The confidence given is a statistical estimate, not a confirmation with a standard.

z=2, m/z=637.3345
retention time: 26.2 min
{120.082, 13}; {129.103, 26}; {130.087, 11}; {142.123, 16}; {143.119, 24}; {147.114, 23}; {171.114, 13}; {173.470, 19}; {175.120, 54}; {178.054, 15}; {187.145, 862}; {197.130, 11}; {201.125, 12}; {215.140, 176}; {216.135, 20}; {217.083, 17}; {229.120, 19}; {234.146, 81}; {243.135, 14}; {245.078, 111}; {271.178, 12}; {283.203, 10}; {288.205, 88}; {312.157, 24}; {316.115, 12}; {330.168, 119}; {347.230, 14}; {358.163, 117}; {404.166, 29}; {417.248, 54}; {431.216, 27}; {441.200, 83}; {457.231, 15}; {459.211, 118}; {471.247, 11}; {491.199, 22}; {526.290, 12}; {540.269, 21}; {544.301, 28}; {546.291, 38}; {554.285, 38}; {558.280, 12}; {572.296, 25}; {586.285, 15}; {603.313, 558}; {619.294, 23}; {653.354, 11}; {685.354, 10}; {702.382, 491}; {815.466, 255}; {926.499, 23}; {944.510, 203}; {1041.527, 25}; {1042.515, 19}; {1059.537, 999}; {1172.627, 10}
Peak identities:
175.120,y1 +R
288.205,y2 +L
417.248,y3 +E
546.291,y4 +E
603.313,y5 +G
702.382,y6 +V
815.466,y7 +L
944.510,y8 +E
1059.537,y9 +D
1172.627,y10 +I
215.140,b2 +TI
330.168,b3 +D
459.211,b4 +E
572.296,b5 +L
271.178,y2-NH3
586.285,y5-NH3
685.354,y6-NH3
926.499,y8-H2O
1041.527,y9-H2O
1042.515,y9-NH3
197.130,b2-H2O
312.157,b3-H2O
441.200,b4-H2O
554.285,b5-H2O
653.354,b6-H2O
187.145,a2
431.216,a4
544.301,a5
201.125,ID-CO internal
217.083,DE-CO internal
229.120,ID internal
243.135,EL internal
245.078,DE internal
316.115,GEE internal
358.163,IDE internal
457.231,DELV internal
471.247,IDEL internal
What it could be:
1) TIDELVGEELR (99%)
Molecular formula: C54H92N14O21; Calculated monoisotopic mass: 1272.6561 Da; Explained intensity: 92%; Cleavages seen: 10 of 10; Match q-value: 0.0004; From protein: DNA-directed RNA polymerase subunit beta (rpoB, Q1Q128); Observed mass: 1272.654 Da

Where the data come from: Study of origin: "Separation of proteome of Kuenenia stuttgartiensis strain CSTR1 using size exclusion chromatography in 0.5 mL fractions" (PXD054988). The biological material was derived from Candidatus Kuenenia stuttgartensis. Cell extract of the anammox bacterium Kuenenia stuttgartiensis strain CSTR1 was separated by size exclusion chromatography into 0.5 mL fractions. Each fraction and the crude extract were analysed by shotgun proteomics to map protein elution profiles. Conditions of this sample: run type: fraction series; strain: CSTR1; material: cell extract; extract: size exclusion fraction F4 (0.5 mL); fraction: F4. The protein sample was treated with trypsin for digestion. Spectra were acquired by HCD fragmentation; the instrument was Orbitrap Fusion.